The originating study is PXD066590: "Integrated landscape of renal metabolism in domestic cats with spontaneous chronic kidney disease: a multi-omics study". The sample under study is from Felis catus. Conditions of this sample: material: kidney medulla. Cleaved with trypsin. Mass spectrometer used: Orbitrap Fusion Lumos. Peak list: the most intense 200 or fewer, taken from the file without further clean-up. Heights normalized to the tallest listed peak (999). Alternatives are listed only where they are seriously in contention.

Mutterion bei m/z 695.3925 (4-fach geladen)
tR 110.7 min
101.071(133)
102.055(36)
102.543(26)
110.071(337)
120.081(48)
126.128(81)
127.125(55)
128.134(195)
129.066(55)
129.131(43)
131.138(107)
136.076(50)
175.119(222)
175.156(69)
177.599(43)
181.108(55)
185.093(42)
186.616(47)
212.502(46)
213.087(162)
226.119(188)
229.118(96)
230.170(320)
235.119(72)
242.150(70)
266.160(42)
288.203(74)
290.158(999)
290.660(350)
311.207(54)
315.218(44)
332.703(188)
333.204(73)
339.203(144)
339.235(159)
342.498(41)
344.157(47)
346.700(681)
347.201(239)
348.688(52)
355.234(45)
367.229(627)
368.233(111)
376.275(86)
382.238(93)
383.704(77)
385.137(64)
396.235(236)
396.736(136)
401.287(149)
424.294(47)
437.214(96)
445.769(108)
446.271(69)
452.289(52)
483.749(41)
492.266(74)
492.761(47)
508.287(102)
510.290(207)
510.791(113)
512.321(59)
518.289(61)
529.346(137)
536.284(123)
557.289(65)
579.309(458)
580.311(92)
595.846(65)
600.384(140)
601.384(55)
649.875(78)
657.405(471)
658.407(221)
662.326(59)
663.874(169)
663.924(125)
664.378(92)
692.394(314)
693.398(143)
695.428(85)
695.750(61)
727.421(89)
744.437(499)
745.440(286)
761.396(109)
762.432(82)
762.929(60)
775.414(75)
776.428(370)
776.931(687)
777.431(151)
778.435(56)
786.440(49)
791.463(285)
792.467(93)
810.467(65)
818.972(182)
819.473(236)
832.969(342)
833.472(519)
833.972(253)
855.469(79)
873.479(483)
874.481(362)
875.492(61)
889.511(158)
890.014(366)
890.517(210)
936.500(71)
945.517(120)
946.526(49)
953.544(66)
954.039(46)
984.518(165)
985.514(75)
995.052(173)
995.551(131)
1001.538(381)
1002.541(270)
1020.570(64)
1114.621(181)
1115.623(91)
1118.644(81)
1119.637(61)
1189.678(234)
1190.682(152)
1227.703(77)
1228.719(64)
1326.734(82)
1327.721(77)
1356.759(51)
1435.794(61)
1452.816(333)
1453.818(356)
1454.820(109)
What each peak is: 175.119 y1, 288.203 y2, 401.287 y3, 529.346 y4, 600.384 y5, 657.405 y6, 744.437 y7, 873.479 y8, 1001.538 y9, 1114.621 y10, 1227.703 y11, 1452.816 y13, 367.229 b1, 579.309 b3, 290.158 b3++, 692.394 b4, 346.700 b4++, 791.463 b5, 396.235 b5++, 445.769 b6++, 510.290 b7++, 1118.644 b8, 1189.678 b9, 1326.734 b10, 663.874 b10++, 776.428 b12++, 832.969 b13++, 889.511 b14++, 953.544 b15++, 512.321 y4-NH3, 855.469 y8-H2O, 984.518 y9-NH3, 492.266 y9-H2O++, 492.761 y9-NH3++, 1435.794 y13-NH3, 786.440 y14-H2O++, 936.500 y17-NH3++, 339.235 a1, 129.066 internal-GA, 185.093 internal-PD-CO, 213.087 internal-PD, 226.119 internal-PQ, 229.118 internal-DL, 235.119 internal-HP, 242.150 internal-QI, 339.203 internal-PQI, 344.157 internal-SGAQ, 355.234 internal-QII, 437.214 internal-EVAH, 452.289 internal-PQII, 101.071 imm. Q, 102.055 imm. E, 110.071 imm. H, 230.170 intact tag, 126.128 reporter ion, 127.125 reporter ion, 128.134 reporter ion, 129.131 reporter ion, 131.138 reporter ion, 290.660 b3++ isotope, 347.201 b4++ isotope, 368.233 b1 isotope, 396.736 b5++ isotope, 446.271 b6++ isotope, 510.791 b7++ isotope, 580.311 b3 isotope, 601.384 y5 isotope, 658.407 y6 isotope, 664.378 b10++ isotope, 693.398 b4 isotope, 745.440 y7 isotope, 776.931 b12++ isotope, 777.431 b12++ 2nd isotope, 792.467 b5 isotope, 833.472 b13++ isotope, 833.972 b13++ 2nd isotope, 874.481 y8 isotope, 875.492 y8 2nd isotope, 954.039 b15++ isotope, 985.514 y9-NH3 isotope, 1002.541 y9 isotope, 1115.623 y10 isotope, 1190.682 b9 isotope, 1453.818 y13 isotope, 1454.820 y13 2nd isotope
Candidates, best first:
#1 [TMT6plex]-HPDLVVEVAHPQIIQESGAQILR (confident)
Modifications: a TMT 6/10/11-plex tag on the N-terminus | Formula: C121[13C]4H205N34[15N]O36 | Calculated mass: 2777.5391 Da